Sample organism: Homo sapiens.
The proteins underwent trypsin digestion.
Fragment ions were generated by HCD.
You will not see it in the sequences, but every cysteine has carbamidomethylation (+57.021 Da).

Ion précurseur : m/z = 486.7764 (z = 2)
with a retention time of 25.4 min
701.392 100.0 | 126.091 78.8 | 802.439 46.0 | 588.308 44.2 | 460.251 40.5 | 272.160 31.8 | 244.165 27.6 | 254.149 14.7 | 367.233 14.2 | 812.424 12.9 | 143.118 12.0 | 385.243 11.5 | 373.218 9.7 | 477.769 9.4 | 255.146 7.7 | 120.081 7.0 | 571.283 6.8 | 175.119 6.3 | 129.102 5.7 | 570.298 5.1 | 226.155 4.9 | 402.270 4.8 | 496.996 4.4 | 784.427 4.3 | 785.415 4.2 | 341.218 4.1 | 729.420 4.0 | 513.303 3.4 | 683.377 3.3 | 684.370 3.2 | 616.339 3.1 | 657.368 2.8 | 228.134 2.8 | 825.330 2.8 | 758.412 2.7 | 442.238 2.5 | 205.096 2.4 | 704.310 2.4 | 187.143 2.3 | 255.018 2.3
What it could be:
#1 (ac)-KTLQSTPR: 0.98
Mods: acetylation on the N-terminus
Molecular formula: C41H73N13O14
Matched intensity: 55%
Bonds covered: 6 of 7
From protein: Factor associated with metabolism and energy (CCDC198, Q9NVL8)
Protein positions: 192-199
Protein's organism: Homo sapiens
Neutral mass: 971.538 Da
Residues whose order the peaks leave open: T6-P7
Peaks accounted for:
701.392 100.0 <unknown> | 126.091 78.8 <unknown> | 802.439 46.0 <y7> | 588.308 44.2 <y5> | 460.251 40.5 <y4> | 272.160 31.8 <b2> | 244.165 27.6 <a2> | 254.149 14.7 <b2-H2O> | 367.233 14.2 <b3-H2O> | 812.424 12.9 <unknown> | 143.118 12.0 <a1> | 385.243 11.5 <b3> | 373.218 9.7 <y3> | 477.769 9.4 <p-H2O++> | 255.146 7.7 <y2-NH3> | 120.081 7.0 <unknown> | 571.283 6.8 <y5-NH3> | 175.119 6.3 <y1> | 129.102 5.7 <unknown> | 570.298 5.1 <y5-H2O> | 226.155 4.9 <unknown> | 402.270 4.8 <unknown> | 496.996 4.4 <unknown> | 784.427 4.3 <y7-H2O> | 785.415 4.2 <y7-NH3> | 341.218 4.1 <unknown> | 729.420 4.0 <unknown> | 513.303 3.4 <b4> | 683.377 3.3 <b6-H2O> | 684.370 3.2 <unknown> | 616.339 3.1 <unknown> | 657.368 2.8 <unknown> | 228.134 2.8 <unknown> | 825.330 2.8 <unknown> | 758.412 2.7 <unknown> | 442.238 2.5 <y4-H2O> | 205.096 2.4 <unknown> | 704.310 2.4 <unknown> | 187.143 2.3 <unknown> | 255.018 2.3 <unknown>